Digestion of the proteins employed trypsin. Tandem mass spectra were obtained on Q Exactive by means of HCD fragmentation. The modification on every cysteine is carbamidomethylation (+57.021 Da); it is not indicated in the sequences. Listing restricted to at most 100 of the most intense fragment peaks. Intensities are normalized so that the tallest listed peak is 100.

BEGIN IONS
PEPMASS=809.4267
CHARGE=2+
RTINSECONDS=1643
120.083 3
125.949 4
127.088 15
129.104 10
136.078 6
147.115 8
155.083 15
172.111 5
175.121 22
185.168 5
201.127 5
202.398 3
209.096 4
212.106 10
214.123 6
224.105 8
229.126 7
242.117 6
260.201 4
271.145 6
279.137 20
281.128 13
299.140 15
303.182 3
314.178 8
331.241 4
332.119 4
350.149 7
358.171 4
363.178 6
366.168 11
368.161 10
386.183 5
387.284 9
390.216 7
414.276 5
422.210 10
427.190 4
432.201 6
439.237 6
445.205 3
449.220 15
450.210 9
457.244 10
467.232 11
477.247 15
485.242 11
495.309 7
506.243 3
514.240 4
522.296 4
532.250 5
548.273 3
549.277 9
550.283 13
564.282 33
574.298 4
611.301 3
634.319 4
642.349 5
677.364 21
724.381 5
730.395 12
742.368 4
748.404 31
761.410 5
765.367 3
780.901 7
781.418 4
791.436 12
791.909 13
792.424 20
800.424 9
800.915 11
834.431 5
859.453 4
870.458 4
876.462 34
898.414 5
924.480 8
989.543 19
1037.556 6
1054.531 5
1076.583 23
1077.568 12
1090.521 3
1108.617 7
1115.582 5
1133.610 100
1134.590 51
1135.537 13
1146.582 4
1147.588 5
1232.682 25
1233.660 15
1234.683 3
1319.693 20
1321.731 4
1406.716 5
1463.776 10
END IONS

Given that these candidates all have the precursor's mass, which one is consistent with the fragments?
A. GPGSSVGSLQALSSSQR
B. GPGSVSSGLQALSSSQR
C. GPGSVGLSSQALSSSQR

GPGSSVGSLQALSSSQR, option A. Matched b and y ions per candidate: 20 for A, 18 for B and 15 for C.

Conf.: 99%
Fragment matches:
1133.610	y_11
876.462	y_8
564.282	y_5
748.404	y_7
1232.682	y_12
1076.583	y_10
175.121	y_1
677.364	y_6
1319.693	y_13
989.543	y_9
155.083	b_2
477.247	y_4
127.088	a_2
299.140	b_4
281.128	b_4-H2O
730.395	y_7-H2O
467.232	b_6-H2O
800.915	precursor-NH3(2+)
485.242	b_6
1463.776	y_15
457.244	a_6
212.106	b_3
368.161	b_5-H2O
800.424	precursor-H2O(2+)
224.105	internal PGS-H2O
780.901	y_16(2+)
390.216	y_3
271.145	a_4
1037.556	b_12-NH3
242.117	internal PGS
201.127	internal SL
1406.716	y_14
1115.582	y_11-H2O
724.381	b_9-H2O
859.453	y_8-NH3
742.368	b_9
870.458	b_10
303.182	y_2